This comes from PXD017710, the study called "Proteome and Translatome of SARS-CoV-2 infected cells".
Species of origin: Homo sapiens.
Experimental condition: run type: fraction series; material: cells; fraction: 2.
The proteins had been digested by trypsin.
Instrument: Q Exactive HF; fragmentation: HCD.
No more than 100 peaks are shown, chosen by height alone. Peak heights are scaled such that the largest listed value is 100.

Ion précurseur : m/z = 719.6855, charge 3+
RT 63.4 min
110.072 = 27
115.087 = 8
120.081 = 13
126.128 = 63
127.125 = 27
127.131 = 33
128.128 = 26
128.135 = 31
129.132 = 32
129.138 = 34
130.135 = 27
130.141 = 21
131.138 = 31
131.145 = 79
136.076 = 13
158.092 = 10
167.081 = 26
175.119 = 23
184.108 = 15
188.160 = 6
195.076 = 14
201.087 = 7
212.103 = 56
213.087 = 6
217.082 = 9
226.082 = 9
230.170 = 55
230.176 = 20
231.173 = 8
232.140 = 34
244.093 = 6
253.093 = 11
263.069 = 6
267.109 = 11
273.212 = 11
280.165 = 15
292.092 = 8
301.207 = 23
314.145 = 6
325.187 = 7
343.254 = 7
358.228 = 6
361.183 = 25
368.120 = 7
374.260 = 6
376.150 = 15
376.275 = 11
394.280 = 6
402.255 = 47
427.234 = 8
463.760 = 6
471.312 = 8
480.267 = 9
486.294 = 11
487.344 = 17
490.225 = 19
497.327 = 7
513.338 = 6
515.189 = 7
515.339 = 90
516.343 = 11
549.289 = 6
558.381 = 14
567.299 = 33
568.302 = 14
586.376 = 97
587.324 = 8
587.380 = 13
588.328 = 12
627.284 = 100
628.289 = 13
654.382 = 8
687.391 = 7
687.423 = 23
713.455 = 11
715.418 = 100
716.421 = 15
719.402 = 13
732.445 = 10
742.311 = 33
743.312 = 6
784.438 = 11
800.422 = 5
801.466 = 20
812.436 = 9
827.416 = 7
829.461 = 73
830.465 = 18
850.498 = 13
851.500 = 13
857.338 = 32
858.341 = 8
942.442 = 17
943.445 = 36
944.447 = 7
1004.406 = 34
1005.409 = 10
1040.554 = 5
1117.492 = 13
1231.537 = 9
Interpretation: (+229.16)-ATLAENPNLFDDHEEGR [high]
Monoisotopic mass: 2156.0337 Da
Matched intensity: 78%
Bond coverage: 16 of 16
Protein's organism: Homo sapiens
Measured neutral mass: 2156.035 Da
Stretches of unproven order: none
Fragment ions:
110.072  imm H
120.081  imm F
126.128  reporter ion
127.125  reporter ion
127.131  reporter ion
128.128  reporter ion
128.135  reporter ion
129.132  reporter ion
129.138  reporter ion
130.135  reporter ion
130.141  reporter ion
131.138  reporter ion
131.145  reporter ion
158.092  y1-NH3+
175.119  y1+
184.108  int. NP-CO
201.087  int. AE
212.103  int. NP
226.082  int. EN-H2O
230.170  cleaved tag
231.173  cleaved tag isotope
232.140  y2+
244.093  int. EN
253.093  int. DH
267.109  int. HE
273.212  a1+
301.207  b1+
314.145  y5++
325.187  int. PNL
361.183  y3+
368.120  int. DDH
374.260  a2+
402.255  b2+
487.344  a3+
490.225  y4+
497.327  b3-H2O+
515.189  int. FDDH
515.339  b3+
516.343  b3+ isotope
558.381  a4+
586.376  b4+
587.380  b4+ isotope
627.284  y5+
628.289  y5+ isotope
687.423  a5+
715.418  b5+
716.421  b5+ isotope
742.311  y6+
743.312  y6+ isotope
801.466  a6+
812.436  b6-NH3+
829.461  b6+
830.465  b6+ isotope
857.338  y7+
858.341  y7+ isotope
1004.406  y8+
1005.409  y8+ isotope
1040.554  b8+
1117.492  y9+
1231.537  y10+